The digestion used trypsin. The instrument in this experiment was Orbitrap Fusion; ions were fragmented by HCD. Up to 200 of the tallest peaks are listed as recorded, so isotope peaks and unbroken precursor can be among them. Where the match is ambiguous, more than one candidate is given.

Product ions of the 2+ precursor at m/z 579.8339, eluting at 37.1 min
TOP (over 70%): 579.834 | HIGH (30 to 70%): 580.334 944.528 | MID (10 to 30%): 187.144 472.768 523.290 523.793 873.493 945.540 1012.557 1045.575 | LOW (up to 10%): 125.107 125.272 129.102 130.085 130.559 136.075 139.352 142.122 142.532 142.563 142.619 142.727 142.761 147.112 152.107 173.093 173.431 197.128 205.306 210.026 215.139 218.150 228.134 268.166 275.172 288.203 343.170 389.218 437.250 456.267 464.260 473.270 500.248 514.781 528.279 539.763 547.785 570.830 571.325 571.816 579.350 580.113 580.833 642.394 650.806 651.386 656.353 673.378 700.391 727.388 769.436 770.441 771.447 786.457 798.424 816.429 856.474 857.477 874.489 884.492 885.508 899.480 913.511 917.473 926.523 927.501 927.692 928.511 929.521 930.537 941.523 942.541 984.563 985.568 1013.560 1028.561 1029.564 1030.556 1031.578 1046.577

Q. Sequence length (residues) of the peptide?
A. It contains 11 residues.

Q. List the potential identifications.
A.
* LTASLRQNGAK - 99%

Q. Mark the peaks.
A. y1-H2O+ (129.10); y1-NH3+ (130.09); y1+ (147.11); internal-TA (173.09); a2+ (187.14); b2-H2O+ (197.13); b2+ (215.14); y2+ (218.15); b3-H2O+ (268.17); y3+ (275.17); y4+ (389.22); y8++ (437.25); y9-NH3++ (464.26); y9++ (472.77); y9++ 13C (473.27); y5-NH3+ (500.25); y10-NH3++ (514.78); y10++ (523.29); y10++ 13C (523.79); parent-H2O++ (570.83); parent++ (579.83); parent++ 13C (580.33); parent++ 13C2 (580.83); b6+ (642.39); y6-NH3+ (656.35); y6+ (673.38); y7-NH3+ (769.44); y7-NH3+ 13C (770.44); y7-NH3+ 13C2 (771.45); y7+ (786.46); y8-NH3+ (856.47); y8-NH3+ 13C (857.48); y8+ (873.49); y8+ 13C (874.49); b8+ (884.49); y9-H2O+ (926.52); y9-NH3+ (927.50); y9-NH3+ 13C (928.51); y9-NH3+ 13C2 (929.52); b9+ (941.52); y9+ (944.53); y9+ 13C (945.54); a10+ (984.56); a10+ 13C (985.57); b10+ (1012.56); b10+ 13C (1013.56); y10+ (1045.58); y10+ 13C (1046.58)

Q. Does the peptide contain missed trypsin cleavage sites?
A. 1 in total, after R6.